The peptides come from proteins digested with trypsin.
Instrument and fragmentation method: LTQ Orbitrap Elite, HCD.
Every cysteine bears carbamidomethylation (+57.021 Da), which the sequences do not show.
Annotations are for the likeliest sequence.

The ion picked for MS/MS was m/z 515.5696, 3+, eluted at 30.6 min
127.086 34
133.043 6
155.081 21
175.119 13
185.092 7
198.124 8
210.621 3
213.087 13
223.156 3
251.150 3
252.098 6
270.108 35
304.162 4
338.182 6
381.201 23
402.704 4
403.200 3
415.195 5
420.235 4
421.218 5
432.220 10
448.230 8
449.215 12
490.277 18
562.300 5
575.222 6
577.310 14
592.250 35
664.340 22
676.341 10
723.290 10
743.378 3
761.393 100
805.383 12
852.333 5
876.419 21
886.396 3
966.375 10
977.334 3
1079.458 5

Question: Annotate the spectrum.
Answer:
y1: 175.119
y2: 304.162
y3: 432.220
y4: 592.250
y5: 723.290
y6: 852.333
y7: 966.375
y8: 1079.458
y3-NH3: 415.195
y4-NH3: 575.222
b4-H2O: 448.230
b4-NH3: 449.215
b5-NH3: 562.300
b6-NH3: 676.341
b6-H2O++: 338.182
b7-NH3: 805.383
b7-H2O++: 402.704
imm(C(cam)): 133.043

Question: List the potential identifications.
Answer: QSLHINEMCQER
Reliability: almost certain, 99%